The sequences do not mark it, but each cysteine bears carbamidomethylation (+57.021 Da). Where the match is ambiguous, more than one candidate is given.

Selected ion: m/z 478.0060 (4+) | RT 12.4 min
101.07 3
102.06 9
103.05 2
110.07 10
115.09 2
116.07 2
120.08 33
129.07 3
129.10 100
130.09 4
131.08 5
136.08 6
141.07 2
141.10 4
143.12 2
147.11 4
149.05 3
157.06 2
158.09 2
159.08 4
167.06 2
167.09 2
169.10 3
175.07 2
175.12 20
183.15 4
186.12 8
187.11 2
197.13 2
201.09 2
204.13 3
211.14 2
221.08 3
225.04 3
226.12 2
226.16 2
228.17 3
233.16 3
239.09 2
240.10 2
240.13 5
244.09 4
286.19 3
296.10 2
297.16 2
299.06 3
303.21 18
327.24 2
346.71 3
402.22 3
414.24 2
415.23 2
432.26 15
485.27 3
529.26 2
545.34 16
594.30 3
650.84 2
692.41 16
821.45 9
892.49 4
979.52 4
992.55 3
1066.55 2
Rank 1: VKVGKEDSSSAEFLEKR
ID confidence: 98%
Could also be: none in contention
Modifications: none | Precursor error: -0.2 ppm | Intensity explained: 42% | Cleavages seen: 11 of 16 | Protein: Sorting nexin-1 (SNX1, Q13596) | Species: Homo sapiens | Observed mass: 1907.995 Da
Fragment annotation:
175.12 y1
303.21 y2
432.26 y3
545.34 y4
692.41 y5
346.71 y5^2
821.45 y6
892.49 y7
979.52 y8
1066.55 y9
228.17 b2
327.24 b3
158.09 y1-NH3
286.19 y2-NH3
414.24 y3-H2O
402.22 y6-H2O^2
211.14 b2-NH3
102.06 imm(E)
120.08 imm(F)

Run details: In terms of species, the sample is from Homo sapiens. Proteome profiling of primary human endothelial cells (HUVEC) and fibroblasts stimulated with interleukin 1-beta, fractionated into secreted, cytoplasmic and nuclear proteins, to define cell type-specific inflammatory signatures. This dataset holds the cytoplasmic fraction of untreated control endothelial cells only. Sample conditions: strain: HUVEC (primary human umbilical vein endothelial cells); material: endothelial cells; extract: cytoplasmic protein fraction; treatment: untreated control; method: Q Exactive, data-dependent acquisition, label-free. The digest was prepared with trypsin. Method used for fragmentation: HCD.